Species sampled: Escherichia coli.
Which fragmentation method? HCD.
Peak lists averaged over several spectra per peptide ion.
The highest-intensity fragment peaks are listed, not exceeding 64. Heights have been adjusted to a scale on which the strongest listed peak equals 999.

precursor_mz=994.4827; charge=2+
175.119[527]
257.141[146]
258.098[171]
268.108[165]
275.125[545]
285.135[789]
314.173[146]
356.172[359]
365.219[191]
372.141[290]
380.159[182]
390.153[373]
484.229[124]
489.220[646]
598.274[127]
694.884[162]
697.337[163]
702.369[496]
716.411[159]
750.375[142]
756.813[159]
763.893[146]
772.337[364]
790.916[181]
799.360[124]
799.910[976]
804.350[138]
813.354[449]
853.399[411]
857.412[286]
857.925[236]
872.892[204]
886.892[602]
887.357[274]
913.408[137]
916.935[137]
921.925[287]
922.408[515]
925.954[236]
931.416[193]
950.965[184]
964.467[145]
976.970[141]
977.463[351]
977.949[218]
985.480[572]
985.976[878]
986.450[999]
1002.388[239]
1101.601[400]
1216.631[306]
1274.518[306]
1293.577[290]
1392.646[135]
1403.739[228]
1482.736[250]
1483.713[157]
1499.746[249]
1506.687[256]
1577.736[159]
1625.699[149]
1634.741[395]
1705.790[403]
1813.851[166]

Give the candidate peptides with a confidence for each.
HHDVPADDDETQALLRR, secure, 99%

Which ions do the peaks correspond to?
799.91 (y14^2) | 985.98 (prec-NH3^2) | 489.22 (b4) | 985.48 (prec-H2O^2) | 275.13 (b2) | 175.12 (y1) | 1101.60 (y9) | 390.15 (b3) | 772.34 (b7) | 1216.63 (y10) | 372.14 (b3-H2O) | 887.36 (b8) | 1499.75 (y13) | 1002.39 (b9) | 925.95 (y16^2) | 1813.85 (b16) | 750.38 (y13^2)

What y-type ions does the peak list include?
y1, y9, y10, y13, y14 and y16.